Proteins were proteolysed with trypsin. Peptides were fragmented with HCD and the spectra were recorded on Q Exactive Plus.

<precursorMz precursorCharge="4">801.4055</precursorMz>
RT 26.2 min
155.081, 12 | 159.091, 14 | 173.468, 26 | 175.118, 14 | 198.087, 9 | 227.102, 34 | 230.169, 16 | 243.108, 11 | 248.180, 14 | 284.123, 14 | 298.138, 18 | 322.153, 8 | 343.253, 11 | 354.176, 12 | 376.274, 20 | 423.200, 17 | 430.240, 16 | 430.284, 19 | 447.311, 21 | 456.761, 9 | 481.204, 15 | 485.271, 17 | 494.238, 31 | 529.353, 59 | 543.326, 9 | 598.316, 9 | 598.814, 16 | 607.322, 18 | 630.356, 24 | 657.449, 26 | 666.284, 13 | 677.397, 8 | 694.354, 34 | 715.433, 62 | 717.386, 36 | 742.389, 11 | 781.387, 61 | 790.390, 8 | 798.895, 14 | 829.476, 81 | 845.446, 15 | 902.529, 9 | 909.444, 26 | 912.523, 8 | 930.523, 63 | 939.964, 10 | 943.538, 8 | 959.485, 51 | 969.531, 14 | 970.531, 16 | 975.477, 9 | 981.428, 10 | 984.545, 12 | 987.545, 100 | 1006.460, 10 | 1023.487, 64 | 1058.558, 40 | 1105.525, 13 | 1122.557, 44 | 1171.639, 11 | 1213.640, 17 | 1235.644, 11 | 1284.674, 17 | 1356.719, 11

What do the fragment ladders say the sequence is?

Precursor: m/z 801.4055; charge: 4+; neutral mass: 3201.593 Da.

Reading the y ions from the C-terminus, with water plus a proton (19.018) as the start:
y1 175.118: +156.100 = R
y2 322.153: +147.035 = M(+15.99)
y3 423.200: +101.047 = T
y4 494.238: +71.038 = A
y5 607.322: +113.084 = L/I
y6 694.354: +87.032 = S
y7 781.387: +87.033 = S
y8 909.444: +128.057 = Q
y9 1023.487: +114.043 = N
y10 1122.557: +99.070 = V
y11 1235.644: +113.087 = L/I
MH+ minus the last y ion: 1966.96 = a gap that this step does not resolve

The b ladder begins at 1.007 (a proton) and is read from the N-terminus:
b1 343.253: +342.246 = L/I with the terminal +229.16
b2 430.284: +87.031 = S
b3 529.353: +99.069 = V
b4 715.433: +186.080 = W
b5 829.476: +114.043 = N
b6 930.523: +101.047 = T
b7 987.545: +57.022 = G
b9 1213.640: +226.095 = perhaps E + P (order unknown)
b10 1284.674: +71.034 = A

Given the precursor mass, the b ion at 1284.674 and the y ion at 1235.644 break bonds that are 683.29 apart: a gap that this step does not resolve

These singly charged ions give only part of the sequence: [TMT6plex]-LSVWNTG{226.095}A{683.29}LVNQSSLATM[Oxidation]R. L stands for leucine or isoleucine, which have the same mass.

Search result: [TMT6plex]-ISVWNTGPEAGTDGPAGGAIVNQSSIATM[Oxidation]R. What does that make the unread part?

PE accounts for the 226.095 gap (calc. 226.095).
GTDGPAGGA accounts for the 683.29 gap (calc. 683.287).
The whole peptide comes to 3201.593 Da, against 3201.593 measured.

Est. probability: 0.99
Ion assignments:
b7 987.545
b5 829.476
y9 1023.487
b6 930.523
b4 715.433
y7 781.387
b3 529.353
y9-CH4SO 959.485
y10 1122.557
y10-CH4SO 1058.558
y7-CH4SO 717.386
y6 694.354
internal PE 227.102
y4 494.238
y8 909.444
y6-CH4SO 630.356
b2 430.284
internal PEA 298.138
y5 607.322
y3 423.200
b9 1213.640
b10 1284.674
b7-H2O M+1 970.531
cleaved tag 230.169
y4-CH4SO 430.240
y8-CH4SO 845.446
internal GPE 284.123
imm(W) 159.091
b7-H2O 969.531
y1 175.118
y10-NH3 1105.525
internal PAGGA 354.176
internal GP 155.081
b1 343.253
y11 1235.644
internal NQ 243.108
y11-CH4SO 1171.639
y14-CH4SO 1356.719
y9-NH3 1006.460
y5-CH4SO 543.326
a6 902.529
y2 322.153